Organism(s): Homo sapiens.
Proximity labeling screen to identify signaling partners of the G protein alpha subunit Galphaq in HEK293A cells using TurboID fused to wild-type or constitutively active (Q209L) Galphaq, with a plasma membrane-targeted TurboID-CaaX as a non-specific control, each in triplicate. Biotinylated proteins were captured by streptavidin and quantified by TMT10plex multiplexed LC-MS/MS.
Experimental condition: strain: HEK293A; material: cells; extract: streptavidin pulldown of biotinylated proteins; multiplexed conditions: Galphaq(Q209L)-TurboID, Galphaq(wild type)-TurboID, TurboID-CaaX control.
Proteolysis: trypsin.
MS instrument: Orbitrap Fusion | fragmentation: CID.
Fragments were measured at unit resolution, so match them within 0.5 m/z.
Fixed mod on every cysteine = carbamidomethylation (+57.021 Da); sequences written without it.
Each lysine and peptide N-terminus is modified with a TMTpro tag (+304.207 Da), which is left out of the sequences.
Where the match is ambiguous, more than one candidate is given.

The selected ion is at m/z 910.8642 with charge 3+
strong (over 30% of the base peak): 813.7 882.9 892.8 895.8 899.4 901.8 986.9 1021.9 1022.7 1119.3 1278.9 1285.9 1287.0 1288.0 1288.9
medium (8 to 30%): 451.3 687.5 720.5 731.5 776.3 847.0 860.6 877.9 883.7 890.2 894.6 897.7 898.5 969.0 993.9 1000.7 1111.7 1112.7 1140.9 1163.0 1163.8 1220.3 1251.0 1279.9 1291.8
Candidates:
* TLLVSTSAVDNNEAQKK (prob. 90%)
Mods: only the fixed ones; Theoretical neutral mass: 2729.5745 Da; Intensity explained: 14%; Bond coverage: 4 of 16; Protein match: RNA-binding protein 26 (RBM26, Q5T8P6); Position in protein: 710-726; Taxon: Homo sapiens; Order taken from the database: T1-V4, S5-D10, N11-A14, Q15-K16
Annotated peaks:
451.3  y(1)
720.5  y(7)++
731.5  b(4)
860.6  b(14)++
897.7  y(11)-H2O++
1000.7  y(13)++
1140.9  b(16)++
1291.8  b(10)